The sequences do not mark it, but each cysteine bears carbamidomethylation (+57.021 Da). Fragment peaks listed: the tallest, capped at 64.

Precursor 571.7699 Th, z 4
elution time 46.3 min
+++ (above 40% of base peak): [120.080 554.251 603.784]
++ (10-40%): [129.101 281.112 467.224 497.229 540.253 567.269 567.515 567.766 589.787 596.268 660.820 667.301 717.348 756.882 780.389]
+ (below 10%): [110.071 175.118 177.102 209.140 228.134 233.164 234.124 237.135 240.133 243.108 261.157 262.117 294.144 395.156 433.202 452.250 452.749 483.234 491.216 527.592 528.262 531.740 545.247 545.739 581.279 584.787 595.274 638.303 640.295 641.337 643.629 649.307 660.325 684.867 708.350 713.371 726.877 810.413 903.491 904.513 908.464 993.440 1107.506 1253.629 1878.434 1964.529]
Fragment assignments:
y1	175.12
b2	243.11
y10³⁺	433.20
y3	467.22
prec-H2O⁴⁺	567.27
prec-NH3⁴⁺	567.52
prec-NH3⁴⁺ M+1	567.77
y9²⁺	584.79
y4	596.27
y10-H2O²⁺	640.30
y15³⁺	643.63
y10²⁺	649.31
y5	667.30
y6	780.39
Peptide matches:
- QNIEKMNEEMEKIAEYER (0.99)
Intensity explained: 21%
Protein match: Coiled-coil domain-containing protein 9 (CCDC9, Q9Y3X0)
Position in protein: 162-179
Neutral mass: 2283.050 Da
Order not shown by the fragments: Q1-N2, E4-E8, M10-K12, Y16-E17

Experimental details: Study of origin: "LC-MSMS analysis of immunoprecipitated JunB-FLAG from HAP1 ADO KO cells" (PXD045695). The sample under study is from Homo sapiens. The sample: strain: HAP1; material: cells; genotype: ADO knockout, transfected with JUNB-FLAG plasmid; health: chronic myelogenous leukemia derived cell line; treatment: non-targeting control siRNA; dose: 25 nM siRNA; medium: IMDM; extract: JUNB-FLAG immunoprecipitation (Flag-Trap), Arg-C digest. Precursors were fragmented using HCD; instrument: Orbitrap Eclipse.